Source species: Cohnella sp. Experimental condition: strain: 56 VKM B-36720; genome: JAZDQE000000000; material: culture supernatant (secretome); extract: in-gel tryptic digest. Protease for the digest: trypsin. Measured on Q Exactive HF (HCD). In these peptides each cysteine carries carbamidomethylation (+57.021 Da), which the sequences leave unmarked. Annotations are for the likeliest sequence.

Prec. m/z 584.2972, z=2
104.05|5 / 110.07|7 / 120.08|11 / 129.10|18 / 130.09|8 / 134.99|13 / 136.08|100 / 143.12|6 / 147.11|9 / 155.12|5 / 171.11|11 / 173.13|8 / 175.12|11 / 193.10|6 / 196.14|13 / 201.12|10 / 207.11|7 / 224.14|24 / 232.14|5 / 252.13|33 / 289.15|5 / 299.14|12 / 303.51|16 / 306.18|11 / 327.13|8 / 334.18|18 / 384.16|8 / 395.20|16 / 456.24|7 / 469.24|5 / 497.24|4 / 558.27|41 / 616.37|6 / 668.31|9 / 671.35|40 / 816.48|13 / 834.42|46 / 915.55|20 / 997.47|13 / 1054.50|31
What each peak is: 175.12 = y1 +R, 395.20 = y3 +GY, 558.27 = y4 +Y, 671.35 = y5 +L, 834.42 = y6 +Y, 997.47 = y7 +Y, 1054.50 = y8 +G, 171.11 = b2 +LG, 334.18 = b3 +Y, 497.24 = b4 +Y, 143.12 = a2, 306.18 = a3, 469.24 = a4, 299.14 = internal YY-CO, 327.13 = internal YY, 384.16 = internal GYY, 136.08 = immonium Y
Candidate sequences:
1. LGYYLYGYR: 99%
Molecular formula: C58H78N12O14 | Matched intensity: 60% | Cleavages seen: 7 of 8 | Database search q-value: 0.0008 | Stretches of unproven order: G7-Y8